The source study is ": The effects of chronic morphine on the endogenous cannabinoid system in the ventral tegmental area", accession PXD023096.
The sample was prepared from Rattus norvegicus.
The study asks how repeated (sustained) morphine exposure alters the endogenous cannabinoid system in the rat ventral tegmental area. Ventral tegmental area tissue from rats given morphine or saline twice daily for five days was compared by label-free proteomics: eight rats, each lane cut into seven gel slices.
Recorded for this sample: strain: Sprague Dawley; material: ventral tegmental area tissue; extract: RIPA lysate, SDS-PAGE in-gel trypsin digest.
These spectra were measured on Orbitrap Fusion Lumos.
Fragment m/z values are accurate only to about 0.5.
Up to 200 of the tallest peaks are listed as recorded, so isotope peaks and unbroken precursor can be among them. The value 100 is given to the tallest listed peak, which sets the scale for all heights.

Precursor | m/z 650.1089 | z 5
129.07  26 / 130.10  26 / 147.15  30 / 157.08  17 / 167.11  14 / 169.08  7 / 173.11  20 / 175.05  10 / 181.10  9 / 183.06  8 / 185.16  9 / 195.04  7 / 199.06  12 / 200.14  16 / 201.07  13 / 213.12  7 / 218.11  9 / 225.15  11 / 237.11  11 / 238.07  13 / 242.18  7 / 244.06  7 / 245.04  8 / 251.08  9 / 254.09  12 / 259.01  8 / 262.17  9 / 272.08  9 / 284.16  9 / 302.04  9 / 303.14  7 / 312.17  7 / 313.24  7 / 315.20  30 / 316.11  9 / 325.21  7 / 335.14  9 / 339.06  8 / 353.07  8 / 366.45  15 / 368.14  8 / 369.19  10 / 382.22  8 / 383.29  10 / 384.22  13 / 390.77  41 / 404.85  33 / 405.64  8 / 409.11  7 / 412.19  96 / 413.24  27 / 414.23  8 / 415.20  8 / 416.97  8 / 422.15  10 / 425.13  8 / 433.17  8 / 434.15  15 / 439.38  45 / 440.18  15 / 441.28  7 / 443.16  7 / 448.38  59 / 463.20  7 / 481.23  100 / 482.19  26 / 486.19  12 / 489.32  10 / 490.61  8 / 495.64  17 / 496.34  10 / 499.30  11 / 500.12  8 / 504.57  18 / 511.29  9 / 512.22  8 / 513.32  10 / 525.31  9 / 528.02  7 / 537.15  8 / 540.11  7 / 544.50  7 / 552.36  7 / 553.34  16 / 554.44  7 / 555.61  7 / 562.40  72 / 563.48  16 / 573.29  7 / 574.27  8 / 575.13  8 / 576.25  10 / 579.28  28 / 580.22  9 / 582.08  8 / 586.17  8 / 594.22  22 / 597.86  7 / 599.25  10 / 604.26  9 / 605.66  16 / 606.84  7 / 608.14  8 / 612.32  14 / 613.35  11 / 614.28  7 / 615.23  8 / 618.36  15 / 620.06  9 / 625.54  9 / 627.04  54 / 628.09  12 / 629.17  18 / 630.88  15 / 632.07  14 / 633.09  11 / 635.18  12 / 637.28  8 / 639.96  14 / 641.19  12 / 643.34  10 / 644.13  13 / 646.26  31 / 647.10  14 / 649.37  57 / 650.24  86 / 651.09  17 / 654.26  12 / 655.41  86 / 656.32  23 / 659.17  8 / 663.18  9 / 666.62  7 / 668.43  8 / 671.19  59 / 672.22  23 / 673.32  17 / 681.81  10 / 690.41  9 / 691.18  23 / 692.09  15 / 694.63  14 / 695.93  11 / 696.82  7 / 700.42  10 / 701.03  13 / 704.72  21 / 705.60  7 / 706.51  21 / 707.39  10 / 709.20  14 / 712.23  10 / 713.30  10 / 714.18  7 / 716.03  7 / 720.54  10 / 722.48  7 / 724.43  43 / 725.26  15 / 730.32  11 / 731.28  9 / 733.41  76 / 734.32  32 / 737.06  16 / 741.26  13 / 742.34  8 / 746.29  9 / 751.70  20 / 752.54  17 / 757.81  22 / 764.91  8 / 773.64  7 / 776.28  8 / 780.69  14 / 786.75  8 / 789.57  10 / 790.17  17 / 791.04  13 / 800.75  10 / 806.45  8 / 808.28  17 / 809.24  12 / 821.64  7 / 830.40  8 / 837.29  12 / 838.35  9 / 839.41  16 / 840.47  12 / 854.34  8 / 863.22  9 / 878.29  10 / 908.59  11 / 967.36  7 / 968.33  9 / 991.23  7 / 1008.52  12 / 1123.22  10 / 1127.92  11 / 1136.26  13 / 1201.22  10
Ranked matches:
  KAPSPIHETATNSHVLGVGEDLSHDNTS[Phospho]PR 0.85
  KAPSPIHETATNSHVLGVGEDLSHDNT[Phospho]SPR 0.15
Modifications: phosphorylation on S28 | Formula: C133H213N42O51P | Calculated mass: 3245.5102 Da | Error: -0.7 ppm | Neutral mass: 3245.508 Da | Order not shown by the fragments: K1-A2, P3-S4, H7-D25
Fragment annotation for the leading candidate: 175.05 [y1 +R], 272.08 [y2 +P], 439.38 [y3 +S[Phospho]], 540.11 [y4 +T], 654.26 [y5 +N], 200.14 [b2 +KA], 384.22 [b4 +PS], 481.23 [b5 +P], 594.22 [b6 +I], 671.19 [y6-H3PO4], 808.28 [y7-H3PO4], 404.85 [y7-H3PO4++], 448.38 [y8-H3PO4++], 655.41 [y12-H3PO4++], 463.20 [b5-H2O], 562.40 [y10-H3PO4++ or b16+++], 1008.52 [y9-H3PO4 or y19-H3PO4++], 482.19 [b5 isotope], 672.22 [y6-H3PO4 isotope]